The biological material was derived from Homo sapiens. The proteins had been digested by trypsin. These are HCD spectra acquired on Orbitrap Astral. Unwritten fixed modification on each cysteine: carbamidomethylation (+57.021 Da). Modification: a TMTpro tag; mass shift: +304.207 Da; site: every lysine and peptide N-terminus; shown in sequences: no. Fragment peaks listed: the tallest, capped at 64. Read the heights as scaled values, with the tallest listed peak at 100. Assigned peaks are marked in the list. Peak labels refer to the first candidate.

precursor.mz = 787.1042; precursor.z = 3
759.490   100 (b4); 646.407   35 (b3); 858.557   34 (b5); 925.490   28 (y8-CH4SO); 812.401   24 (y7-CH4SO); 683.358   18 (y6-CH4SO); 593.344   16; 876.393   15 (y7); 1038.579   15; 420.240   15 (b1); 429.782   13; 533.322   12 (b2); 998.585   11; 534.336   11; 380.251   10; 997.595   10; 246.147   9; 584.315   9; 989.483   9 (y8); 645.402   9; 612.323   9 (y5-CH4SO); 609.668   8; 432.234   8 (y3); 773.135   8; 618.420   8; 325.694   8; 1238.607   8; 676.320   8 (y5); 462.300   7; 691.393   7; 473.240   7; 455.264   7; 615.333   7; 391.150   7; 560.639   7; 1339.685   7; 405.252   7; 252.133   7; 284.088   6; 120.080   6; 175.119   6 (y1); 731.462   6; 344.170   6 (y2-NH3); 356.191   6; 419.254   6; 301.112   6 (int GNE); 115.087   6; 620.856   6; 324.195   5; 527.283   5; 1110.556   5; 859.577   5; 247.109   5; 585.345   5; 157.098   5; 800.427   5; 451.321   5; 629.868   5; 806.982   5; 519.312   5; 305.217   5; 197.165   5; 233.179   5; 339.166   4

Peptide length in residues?
Peptide length = 18 residues.

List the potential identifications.
DILIVVGNEIIEAPM(+15.99)AWR
Match confidence: 0.99

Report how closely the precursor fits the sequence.
By calculation the m/z is 787.1053, which means an error of -1.4 ppm.

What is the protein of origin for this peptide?
Glycine amidinotransferase, mitochondrial (GATM, P50440), residues 170 to 187.

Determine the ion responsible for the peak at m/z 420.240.
Ion b1 is the peak at m/z 420.240: the first residue (D), charge 1+.